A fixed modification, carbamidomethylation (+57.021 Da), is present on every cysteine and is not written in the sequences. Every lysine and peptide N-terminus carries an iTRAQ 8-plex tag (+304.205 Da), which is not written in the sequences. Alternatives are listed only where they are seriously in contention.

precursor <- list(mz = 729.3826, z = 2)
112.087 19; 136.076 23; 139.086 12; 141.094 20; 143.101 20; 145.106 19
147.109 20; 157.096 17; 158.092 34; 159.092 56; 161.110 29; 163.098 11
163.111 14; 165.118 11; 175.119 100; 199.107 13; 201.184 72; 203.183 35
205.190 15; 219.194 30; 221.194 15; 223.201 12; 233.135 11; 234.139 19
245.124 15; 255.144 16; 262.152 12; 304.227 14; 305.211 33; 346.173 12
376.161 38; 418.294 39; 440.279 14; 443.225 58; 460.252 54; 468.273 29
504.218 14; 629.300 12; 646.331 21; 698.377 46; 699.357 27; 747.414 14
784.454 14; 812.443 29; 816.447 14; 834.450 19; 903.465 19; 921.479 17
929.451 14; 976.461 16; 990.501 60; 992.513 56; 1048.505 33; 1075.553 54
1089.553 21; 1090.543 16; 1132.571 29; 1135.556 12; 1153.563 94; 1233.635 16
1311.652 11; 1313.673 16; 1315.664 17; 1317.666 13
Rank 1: YSSGLWPTSR, probability 0.99
PTMs: only the fixed ones
Molecular formula: C59[13C]7H100N17[15N]O19
Bonds covered: 8 of 9
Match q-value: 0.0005
From protein: Cyclopropane-fatty-acyl-phospholipid synthase (PTTT1_LOCUS42711, A0A8J9T3P2)
Location: 142-151
Precursor neutral mass: 1456.751 Da
Order not shown by the fragments: P7-T8
Identified fragments: 112.087 -> immonium R-NH3, 136.076 -> immonium Y, 158.092 -> y_1-NH3, 159.092 -> immonium W, 175.119 -> y_1, 245.124 -> y_2-NH3, 262.152 -> y_2, 305.211 -> intact tag, 346.173 -> y_3-NH3, 440.279 -> a_1, 443.225 -> y_4-NH3, 460.252 -> y_4, 468.273 -> b_1, 629.300 -> y_5-NH3, 646.331 -> y_5, 699.357 -> b_4, 784.454 -> a_5, 812.443 -> b_5, 816.447 -> y_7, 903.465 -> y_8, 990.501 -> y_9

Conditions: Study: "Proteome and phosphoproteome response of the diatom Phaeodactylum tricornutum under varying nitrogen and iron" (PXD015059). Derived from Phaeodactylum tricornutum. Trypsin digestion, iTRAQ 8-plex labelling, fractionation, IMAC phosphopeptide enrichment for phospho runs, LC-MS/MS on LTQ Orbitrap Velos or Velos Pro. Experimental condition: material: cells. The sample was digested using trypsin. The spectra were recorded on LTQ Orbitrap Velos.